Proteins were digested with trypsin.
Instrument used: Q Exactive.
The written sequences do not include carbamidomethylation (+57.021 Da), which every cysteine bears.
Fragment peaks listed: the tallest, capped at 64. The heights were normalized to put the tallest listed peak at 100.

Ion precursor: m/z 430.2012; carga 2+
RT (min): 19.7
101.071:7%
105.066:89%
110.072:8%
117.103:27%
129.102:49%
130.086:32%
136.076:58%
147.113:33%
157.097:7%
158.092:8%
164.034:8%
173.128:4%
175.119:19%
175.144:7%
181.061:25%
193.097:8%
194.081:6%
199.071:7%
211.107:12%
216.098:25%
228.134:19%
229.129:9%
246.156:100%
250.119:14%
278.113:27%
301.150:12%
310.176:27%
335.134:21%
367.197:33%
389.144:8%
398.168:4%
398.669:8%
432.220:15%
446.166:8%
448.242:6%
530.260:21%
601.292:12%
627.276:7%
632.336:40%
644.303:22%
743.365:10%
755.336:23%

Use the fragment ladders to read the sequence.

Neutral precursor mass: 858.388 Da, from m/z 430.2012 at charge 2+.

y series, read from the C-terminus, beginning at water plus a proton (19.018):
y1 147.113: +128.095 = K
y2 310.176: +163.063 = Y
y3 367.197: +57.021 = G
y4 530.260: +163.063 = Y
y5 644.303: +114.043 = N
Subtract the last y ion from the whole peptide (MH+): 215.09 = a gap that fits N + T, or Q + S (order open)

Sequence with mass gaps: [gap 215.09]NYGYK.

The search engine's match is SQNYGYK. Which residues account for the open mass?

215.09: SQ, 215.091 by calculation
Calculated mass 858.387 Da; observed 858.388 Da.

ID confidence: very strong, 99%
Identified fragments: 136.076 -> immonium Y; 129.102 -> y1-H2O; 147.113 -> y1; 367.197 -> y3; 130.086 -> y1-NH3; 310.176 -> y2; 216.098 -> b2; 755.336 -> y6-NH3; 644.303 -> y5; 335.134 -> internal NYG; 530.260 -> y4; 199.071 -> b2-NH3; 627.276 -> y5-NH3; 101.071 -> immonium Q